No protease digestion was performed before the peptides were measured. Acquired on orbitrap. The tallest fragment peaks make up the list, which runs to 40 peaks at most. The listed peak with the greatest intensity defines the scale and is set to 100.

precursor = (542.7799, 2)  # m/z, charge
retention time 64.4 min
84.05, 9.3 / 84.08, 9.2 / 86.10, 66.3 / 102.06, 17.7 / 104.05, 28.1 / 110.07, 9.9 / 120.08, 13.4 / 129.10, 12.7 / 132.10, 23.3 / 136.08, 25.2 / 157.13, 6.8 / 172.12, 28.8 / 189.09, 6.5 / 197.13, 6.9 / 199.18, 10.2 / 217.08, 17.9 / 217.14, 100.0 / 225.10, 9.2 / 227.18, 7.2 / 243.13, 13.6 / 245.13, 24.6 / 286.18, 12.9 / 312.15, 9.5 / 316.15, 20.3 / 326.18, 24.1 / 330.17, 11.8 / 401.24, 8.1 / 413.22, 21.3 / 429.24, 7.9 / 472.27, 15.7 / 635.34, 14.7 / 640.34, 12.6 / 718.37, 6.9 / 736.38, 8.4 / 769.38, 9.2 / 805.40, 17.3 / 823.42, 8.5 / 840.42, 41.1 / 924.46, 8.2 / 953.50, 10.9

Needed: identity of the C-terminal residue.
L/I, that is, leucine or isoleucine.

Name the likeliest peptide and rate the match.
MLAENISHGL
Chance of being right: 99%

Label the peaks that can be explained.
84.05 -> immonium E-18, 86.10 -> immonium L/I, 102.06 -> immonium E, 104.05 -> immonium M, 110.07 -> immonium H, 132.10 -> y1, 217.14 -> a2, 225.10 -> internal-SH, 245.13 -> b2, 326.18 -> y3, 413.22 -> y4, 640.34 -> y6, 769.38 -> y7, 840.42 -> y8, 953.50 -> y9